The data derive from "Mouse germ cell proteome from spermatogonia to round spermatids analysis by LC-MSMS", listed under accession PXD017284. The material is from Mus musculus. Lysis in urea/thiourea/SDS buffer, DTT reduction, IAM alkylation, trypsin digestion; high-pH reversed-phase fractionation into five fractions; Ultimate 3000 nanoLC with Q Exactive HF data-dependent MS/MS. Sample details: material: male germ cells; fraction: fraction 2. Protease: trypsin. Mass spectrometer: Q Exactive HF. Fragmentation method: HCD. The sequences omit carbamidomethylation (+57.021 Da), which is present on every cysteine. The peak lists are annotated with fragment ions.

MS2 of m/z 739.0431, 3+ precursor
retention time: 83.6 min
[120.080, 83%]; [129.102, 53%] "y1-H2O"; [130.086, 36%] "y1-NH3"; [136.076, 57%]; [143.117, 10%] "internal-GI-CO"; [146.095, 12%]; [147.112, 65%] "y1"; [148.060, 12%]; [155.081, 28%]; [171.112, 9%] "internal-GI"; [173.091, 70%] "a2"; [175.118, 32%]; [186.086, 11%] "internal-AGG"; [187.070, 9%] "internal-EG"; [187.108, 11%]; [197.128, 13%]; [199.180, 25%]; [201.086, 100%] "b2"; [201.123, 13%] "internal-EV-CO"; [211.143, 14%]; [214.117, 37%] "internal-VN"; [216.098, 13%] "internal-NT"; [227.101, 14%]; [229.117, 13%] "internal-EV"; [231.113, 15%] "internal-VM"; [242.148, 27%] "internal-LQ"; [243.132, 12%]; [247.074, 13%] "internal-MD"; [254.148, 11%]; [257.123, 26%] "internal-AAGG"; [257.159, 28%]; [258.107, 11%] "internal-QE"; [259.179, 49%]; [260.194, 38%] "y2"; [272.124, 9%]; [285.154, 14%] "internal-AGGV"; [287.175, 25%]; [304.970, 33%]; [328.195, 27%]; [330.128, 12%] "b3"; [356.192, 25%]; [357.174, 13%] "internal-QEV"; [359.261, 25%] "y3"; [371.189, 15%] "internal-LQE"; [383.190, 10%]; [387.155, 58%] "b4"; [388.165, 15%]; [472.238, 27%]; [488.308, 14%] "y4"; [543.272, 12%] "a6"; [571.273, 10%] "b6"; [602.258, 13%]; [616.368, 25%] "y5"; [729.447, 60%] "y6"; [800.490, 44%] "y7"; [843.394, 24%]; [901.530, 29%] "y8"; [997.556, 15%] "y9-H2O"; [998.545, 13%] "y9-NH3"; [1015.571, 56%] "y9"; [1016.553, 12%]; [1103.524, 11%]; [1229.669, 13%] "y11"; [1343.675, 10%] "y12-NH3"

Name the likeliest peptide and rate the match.
AEEGIAAGGVMDVNTALQEVLK (prob. 99%)